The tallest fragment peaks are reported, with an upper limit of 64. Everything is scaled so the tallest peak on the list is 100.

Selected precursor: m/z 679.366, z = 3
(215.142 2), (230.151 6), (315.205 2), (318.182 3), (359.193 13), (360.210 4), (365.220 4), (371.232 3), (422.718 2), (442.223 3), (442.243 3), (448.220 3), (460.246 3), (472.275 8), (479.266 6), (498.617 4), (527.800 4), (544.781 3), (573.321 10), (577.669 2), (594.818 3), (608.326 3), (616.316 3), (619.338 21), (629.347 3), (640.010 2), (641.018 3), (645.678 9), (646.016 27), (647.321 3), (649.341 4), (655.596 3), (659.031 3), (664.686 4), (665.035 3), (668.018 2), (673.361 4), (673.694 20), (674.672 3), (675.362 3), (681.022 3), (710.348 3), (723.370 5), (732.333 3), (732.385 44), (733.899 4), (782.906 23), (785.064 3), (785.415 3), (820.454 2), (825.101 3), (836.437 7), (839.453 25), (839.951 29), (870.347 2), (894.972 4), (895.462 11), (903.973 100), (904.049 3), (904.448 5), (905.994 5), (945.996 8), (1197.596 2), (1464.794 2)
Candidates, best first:
  TKELTPEVRENFINFAK	confident
Elemental formula: C92H146N24O28; Protein match: Lipocalin 2 (LCN2, E1B6Z6); Organism: Bos taurus; Neutral mass: 2035.076 Da; Order not fixed by the main ion series: P6-E7, V8-R9, E10-N11, F12-I13, F15-K17
Explained peaks: 230.151 b2, 359.193 b3, 365.220 y3, 371.232 int(KEL), 472.275 b4, 479.266 y4, 527.800 b9++, 573.321 b5, 619.338 y10++, 645.678 y16+++, 649.341 b11++, 673.361 p-H2O+++, 673.694 p-NH3+++, 723.370 y12-H2O++, 732.385 y12++, 782.906 y13++, 836.437 b14++, 839.453 y14++, 839.951 y14++ M+1, 894.972 y15-H2O++, 895.462 y15-NH3++, 903.973 y15++

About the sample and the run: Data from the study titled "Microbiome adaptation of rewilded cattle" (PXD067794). The sample is from Bos taurus. Recorded for this sample: material: feces; setting: rewilded free-ranging herd, forest and coastal foraging; extract: microbial cell protein, in-gel tryptic digest. The digest was prepared with trypsin. The experiment used timsTOF Pro as its mass spectrometer.